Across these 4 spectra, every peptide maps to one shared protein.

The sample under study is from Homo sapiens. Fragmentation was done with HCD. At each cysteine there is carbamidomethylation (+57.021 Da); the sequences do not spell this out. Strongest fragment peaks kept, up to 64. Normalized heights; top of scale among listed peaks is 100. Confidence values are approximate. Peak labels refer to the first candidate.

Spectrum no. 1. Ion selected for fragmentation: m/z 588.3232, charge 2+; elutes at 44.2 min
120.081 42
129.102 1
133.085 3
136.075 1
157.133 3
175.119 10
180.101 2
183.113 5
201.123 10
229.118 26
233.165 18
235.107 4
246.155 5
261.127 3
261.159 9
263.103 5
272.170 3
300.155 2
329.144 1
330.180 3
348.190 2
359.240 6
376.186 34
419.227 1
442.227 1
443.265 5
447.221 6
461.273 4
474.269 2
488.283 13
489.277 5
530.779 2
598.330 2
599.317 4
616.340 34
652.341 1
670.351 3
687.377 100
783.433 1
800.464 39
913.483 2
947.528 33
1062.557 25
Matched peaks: 687.377 y6; 120.081 Imm-F; 800.464 y7; 616.340 y5; 376.186 b3; 947.528 y8; 229.118 b2; 1062.557 y9; 233.165 internal FL-CO; 488.283 y4; 175.119 y1; 201.123 a2; 261.159 internal FL; 447.221 internal DFLA; 359.240 y3; 246.155 y2; 263.103 internal DF; 599.317 y5-NH3; 235.107 internal DF-CO; 670.351 b6-H2O; 598.330 y5-H2O; 474.269 y8++; 348.190 a3; 329.144 internal AQE; 783.433 y7-NH3; 442.227 internal LAQE
Candidate: IDFLAQELAR (prob. 99%)

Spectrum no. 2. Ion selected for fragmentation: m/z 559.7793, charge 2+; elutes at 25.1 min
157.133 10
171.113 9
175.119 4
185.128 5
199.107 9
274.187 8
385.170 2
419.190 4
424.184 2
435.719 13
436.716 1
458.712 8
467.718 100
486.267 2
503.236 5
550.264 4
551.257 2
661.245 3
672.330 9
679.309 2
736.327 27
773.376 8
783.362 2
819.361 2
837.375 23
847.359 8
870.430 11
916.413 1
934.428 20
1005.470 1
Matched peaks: 467.718 y8++; 736.327 y6; 837.375 y7; 934.428 y8; 435.719 y8-CH4SO++; 870.430 y8-CH4SO; 157.133 a2; 672.330 y6-CH4SO; 199.107 internal PT; 171.113 internal PT-CO; 274.187 y2; 773.376 y7-CH4SO; 458.712 y8-H2O++; 185.128 b2; 503.236 y9++; 550.264 y4; 175.119 y1; 419.190 y7++; 661.245 internal PTGEM(+15.99)E; 819.361 y7-H2O; 679.309 y5; 486.267 y4-CH4SO; 385.170 internal PTGE; 916.413 y8-H2O; 1005.470 y9
Candidate: LAPTGEM(+15.99)EVR (prob. 99%)

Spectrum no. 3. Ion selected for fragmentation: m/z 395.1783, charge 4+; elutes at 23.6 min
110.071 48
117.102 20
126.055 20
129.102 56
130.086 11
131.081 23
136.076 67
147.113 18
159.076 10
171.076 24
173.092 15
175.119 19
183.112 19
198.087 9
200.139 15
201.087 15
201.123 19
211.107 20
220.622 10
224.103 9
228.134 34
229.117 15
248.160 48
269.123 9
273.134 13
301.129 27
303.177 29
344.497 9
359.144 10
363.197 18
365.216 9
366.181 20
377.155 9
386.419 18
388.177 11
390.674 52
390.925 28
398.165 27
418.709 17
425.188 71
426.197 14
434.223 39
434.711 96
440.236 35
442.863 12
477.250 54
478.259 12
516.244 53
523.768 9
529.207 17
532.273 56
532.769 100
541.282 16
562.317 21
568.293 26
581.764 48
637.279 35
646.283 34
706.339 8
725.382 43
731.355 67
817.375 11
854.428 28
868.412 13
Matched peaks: 434.711 y6++; 136.076 Imm-Y; 731.355 y5; 516.244 y7++; 390.674 parent-H2O++++; 110.071 Imm-H; 581.764 y8++; 440.236 y3; 637.279 y9-H2O++; 646.283 y9++; 303.177 y2; 390.925 parent-H2O++++ M+1; 301.129 internal YH; 398.165 b4-H2O; 568.293 y4; 131.081 internal SA-CO; 366.181 y5++; 175.119 y1; 529.207 b5-H2O; 201.087 internal AE; 173.092 internal AE-CO; 426.197 y6-NH3++; 868.412 y6; 273.134 internal YH-CO; 388.177 y8+++; 159.076 internal SA; 220.622 y3++; 198.087 b2-H2O; 344.497 y7+++; 269.123 b3-H2O
Candidate: QSAEMYHYQHQR (prob. 99%)

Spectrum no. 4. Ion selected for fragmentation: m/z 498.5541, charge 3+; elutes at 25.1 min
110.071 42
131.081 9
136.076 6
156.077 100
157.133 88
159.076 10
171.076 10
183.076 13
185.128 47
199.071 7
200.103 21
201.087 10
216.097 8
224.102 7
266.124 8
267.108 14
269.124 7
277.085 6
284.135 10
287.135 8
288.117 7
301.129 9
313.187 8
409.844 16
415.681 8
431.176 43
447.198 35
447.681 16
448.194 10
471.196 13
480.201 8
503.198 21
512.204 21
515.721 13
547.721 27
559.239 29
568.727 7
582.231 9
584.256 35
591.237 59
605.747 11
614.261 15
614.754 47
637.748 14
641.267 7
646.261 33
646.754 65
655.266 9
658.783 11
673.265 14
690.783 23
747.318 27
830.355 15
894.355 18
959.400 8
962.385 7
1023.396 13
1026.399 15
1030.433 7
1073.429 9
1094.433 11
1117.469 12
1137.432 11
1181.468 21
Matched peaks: 156.077 y1; 157.133 a2; 646.754 y10-NH3++; 591.237 y9++; 185.128 b2; 110.071 Imm-H; 447.198 y3; 584.256 y4; 646.261 y10-H2O++; 559.239 y9-CH4SO++; 747.318 y5; 547.721 y8++; 690.783 y11++; 200.103 internal AQ; 512.204 y7++; 503.198 y7-H2O++; 1181.468 y9; 894.355 y6; 447.681 y6++; 830.355 y6-CH4SO; 267.108 y2-NH3; 515.721 b9-NH3++; 1023.396 y7; 183.076 internal AE-H2O; 1117.469 y9-CH4SO; 1094.433 y8; 658.783 y11-CH4SO++; 159.076 internal SA; 284.135 y2; 201.087 internal AE; 131.081 internal SA-CO; 301.129 internal YH; 655.266 y10++; 582.231 y9-H2O++; 480.201 y7-CH4SO++; 216.097 internal QS; 313.187 b3; 266.124 y2-H2O; 959.400 y7-CH4SO; 287.135 internal AQS; 415.681 y6-CH4SO++; 269.124 internal AQS-H2O; 1030.433 b9-NH3; 224.102 y3++; 288.117 internal SAE; 136.076 Imm-Y; 277.085 internal EM(+15.99)
Candidate: LAQSAEM(+15.99)YHYQH (prob. 99%)

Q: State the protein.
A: Neural proliferation differentiation and control protein 1 (NPDC1, Q9NQX5).

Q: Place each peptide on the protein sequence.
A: IDFLAQELAR (99-108), LAQSAEMYHYQH (242-253), QSAEMYHYQHQR (244-255), LAPTGEMEVR (293-302).

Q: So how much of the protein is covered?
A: They account for 34 of the protein's 325 residues (10%).